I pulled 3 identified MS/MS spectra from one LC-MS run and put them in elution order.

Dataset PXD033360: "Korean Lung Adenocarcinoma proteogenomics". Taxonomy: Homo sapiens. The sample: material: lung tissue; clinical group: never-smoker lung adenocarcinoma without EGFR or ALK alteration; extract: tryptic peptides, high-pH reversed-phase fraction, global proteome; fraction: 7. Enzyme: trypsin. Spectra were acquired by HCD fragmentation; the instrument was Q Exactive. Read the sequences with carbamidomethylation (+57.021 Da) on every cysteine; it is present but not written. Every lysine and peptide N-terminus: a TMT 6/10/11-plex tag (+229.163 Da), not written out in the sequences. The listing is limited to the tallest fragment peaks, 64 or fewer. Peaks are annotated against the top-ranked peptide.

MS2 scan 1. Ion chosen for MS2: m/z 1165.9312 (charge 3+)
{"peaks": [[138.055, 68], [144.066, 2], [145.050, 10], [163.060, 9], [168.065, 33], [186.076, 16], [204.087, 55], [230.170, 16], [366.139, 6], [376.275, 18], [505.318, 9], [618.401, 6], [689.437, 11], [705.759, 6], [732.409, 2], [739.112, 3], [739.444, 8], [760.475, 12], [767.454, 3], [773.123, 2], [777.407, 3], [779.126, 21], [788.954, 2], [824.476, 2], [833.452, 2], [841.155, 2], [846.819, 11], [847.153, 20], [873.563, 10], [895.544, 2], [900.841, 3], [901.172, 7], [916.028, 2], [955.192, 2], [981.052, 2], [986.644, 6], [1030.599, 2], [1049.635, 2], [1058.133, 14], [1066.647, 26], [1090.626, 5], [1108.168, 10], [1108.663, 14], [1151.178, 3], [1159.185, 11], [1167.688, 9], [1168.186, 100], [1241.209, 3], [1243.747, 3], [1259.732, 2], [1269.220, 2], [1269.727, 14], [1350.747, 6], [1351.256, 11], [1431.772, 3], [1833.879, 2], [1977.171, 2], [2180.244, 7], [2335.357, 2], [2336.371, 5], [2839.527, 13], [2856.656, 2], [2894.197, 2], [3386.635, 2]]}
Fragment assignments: 376.275 y1 +K | 505.318 y2 +E | 618.401 y3 +L | 689.437 y4 +A | 760.475 y5 +A | 873.563 y6 +L | 986.644 y7 +I | 1243.747 y9 +QE | 1259.732 b7 | 138.055 HexNAc fragment | 144.066 HexNAc fragment | 168.065 HexNAc-2H2O | 186.076 HexNAc-H2O | 204.087 HexNAc | 366.139 HexHexNAc | 779.126 Y1^3 | 846.819 Y2^3 | 900.841 Y3^3 | 1066.647 Y0^2 | 1168.186 Y1^2 | 1241.209 Y1+Fuc^2 | 1269.727 Y2^2 | 1350.747 Y3^2 | 1431.772 Y4^2 | 2335.357 Y1 | 230.170 intact tag | 847.153 Y2^3 13C | 901.172 Y3^3 13C | 1351.256 Y3^2 13C | 2336.371 Y1 13C
Possible identities:
1. N(HexNAc2Hex5Fuc1)STKQEILAALEK selected as M+1 [0.90]
Monoisotopic mass: 3493.7629 Da
Explained intensity: 75%
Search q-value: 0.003
Observed mass: 3494.772 Da (M+1 peak)

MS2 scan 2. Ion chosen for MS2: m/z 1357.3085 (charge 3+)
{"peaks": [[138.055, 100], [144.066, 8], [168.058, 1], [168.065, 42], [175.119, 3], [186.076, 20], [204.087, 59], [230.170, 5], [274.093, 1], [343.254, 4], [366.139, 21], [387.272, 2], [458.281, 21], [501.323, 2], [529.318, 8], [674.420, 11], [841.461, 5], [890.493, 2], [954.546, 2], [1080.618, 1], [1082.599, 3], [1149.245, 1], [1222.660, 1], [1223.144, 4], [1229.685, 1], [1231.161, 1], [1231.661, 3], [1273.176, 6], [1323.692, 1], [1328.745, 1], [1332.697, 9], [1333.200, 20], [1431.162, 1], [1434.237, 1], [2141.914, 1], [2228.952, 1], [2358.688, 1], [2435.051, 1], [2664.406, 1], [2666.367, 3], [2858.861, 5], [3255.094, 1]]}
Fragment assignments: 175.119 y1 +R | 387.272 y3 +LV | 674.420 y6 +STV | 890.493 y8 +TD | 343.254 b1 +L | 458.281 b2 +D | 529.318 b3 +A | 841.461 b6 +PTN | 954.546 b7 +L | 1082.599 b8 +Q | 1328.745 b10 +FV | 501.323 a3 | 138.055 HexNAc fragment | 144.066 HexNAc fragment | 168.065 HexNAc-2H2O | 186.076 HexNAc-H2O | 204.087 HexNAc | 366.139 HexHexNAc | 1231.161 Y0^2 | 1332.697 Y1^2 | 1434.237 Y2^2 | 2664.406 Y1 | 230.170 intact tag | 1231.661 Y0^2 13C | 1333.200 Y1^2 13C
Possible identities:
1. LDAPTNLQFVNETDSTVLVR with an N-glycan of about 1607 Da, composition not settled, taking the precursor as the M+2 isotope peak [0.90]
Observed mass: 4068.904 Da

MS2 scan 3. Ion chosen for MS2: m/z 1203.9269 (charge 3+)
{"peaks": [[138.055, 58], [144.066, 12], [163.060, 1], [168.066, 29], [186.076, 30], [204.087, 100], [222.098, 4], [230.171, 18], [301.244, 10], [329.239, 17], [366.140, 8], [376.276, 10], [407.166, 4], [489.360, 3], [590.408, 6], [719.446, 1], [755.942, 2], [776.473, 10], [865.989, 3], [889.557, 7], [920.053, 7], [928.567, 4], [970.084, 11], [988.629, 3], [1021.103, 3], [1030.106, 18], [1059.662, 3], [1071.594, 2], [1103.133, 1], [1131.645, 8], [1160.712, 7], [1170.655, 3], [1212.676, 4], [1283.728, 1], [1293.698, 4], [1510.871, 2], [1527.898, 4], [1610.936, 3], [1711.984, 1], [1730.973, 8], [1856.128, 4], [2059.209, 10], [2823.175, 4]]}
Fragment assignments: 376.276 y1 +K | 489.360 y2 +L | 590.408 y3 +T | 719.446 y4 +E | 776.473 y5 +G | 889.557 y6 +L | 988.629 y7 +V | 1059.662 y8 +A | 1160.712 y9 +T | 1527.898 y13 | 329.239 b1 +V | 1510.871 y13-17 | 755.942 y13-17^2 | 301.244 a1 | 138.055 HexNAc fragment | 144.066 HexNAc fragment | 168.066 HexNAc-2H2O | 186.076 HexNAc-H2O | 204.087 HexNAc | 366.140 HexHexNAc | 928.567 Y0^2 | 1030.106 Y1^2 | 1103.133 Y1+Fuc^2 | 1131.645 Y2^2 | 1212.676 Y3^2 | 1293.698 Y4^2 | 1856.128 Y0 | 2059.209 Y1 | 230.171 intact tag
Possible identities:
1. VPGNVTAVLGETLK, glycosylated (about 1753 Da of glycan, composition uncertain), taking the precursor as the M+1 isotope peak [0.90]
Observed mass: 3608.759 Da